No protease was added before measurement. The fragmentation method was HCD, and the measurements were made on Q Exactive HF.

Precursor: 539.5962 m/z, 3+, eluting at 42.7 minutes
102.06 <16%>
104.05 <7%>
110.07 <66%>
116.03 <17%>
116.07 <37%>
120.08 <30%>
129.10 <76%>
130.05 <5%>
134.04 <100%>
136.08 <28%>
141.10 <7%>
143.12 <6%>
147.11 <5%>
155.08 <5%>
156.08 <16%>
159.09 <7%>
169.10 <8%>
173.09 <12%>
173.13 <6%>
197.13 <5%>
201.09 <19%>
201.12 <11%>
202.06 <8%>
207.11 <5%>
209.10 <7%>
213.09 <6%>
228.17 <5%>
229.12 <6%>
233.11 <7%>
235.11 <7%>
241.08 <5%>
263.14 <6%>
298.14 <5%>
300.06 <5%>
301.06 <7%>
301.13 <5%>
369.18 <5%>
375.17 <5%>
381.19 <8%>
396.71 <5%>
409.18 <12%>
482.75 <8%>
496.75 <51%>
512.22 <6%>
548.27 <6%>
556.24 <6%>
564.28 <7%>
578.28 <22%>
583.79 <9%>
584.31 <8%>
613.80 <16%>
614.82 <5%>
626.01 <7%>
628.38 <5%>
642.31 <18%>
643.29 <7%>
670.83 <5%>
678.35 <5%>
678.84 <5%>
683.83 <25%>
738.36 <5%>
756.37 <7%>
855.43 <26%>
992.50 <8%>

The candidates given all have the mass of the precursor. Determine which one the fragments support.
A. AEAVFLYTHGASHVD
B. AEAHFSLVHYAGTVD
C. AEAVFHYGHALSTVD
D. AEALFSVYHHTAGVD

B. Matching b and y ions: 3 for A, 13 for B, 4 for C and 4 for D.

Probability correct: 99%
Peak assignments: y1 (134.04); Imm-H (110.07); b9^2+ (496.75); Imm-F (120.08); Imm-Y (136.08); b8 (855.43); b13-H2O^2+ (683.83); b10^2+ (578.28); b2 (201.09); b12^2+ (642.31); y1-H2O (116.03); b11^2+ (613.80); Imm-E (102.06); a2 (173.09); b4 (409.18); SL internal (201.12); a4 (381.19); b9 (992.50); y2 (233.11); AH internal (209.10); FS internal (235.11); b6 (643.29); b7 (756.37); b5 (556.24); SL-CO internal (173.13); FS-CO internal (207.11); b7-H2O (738.36)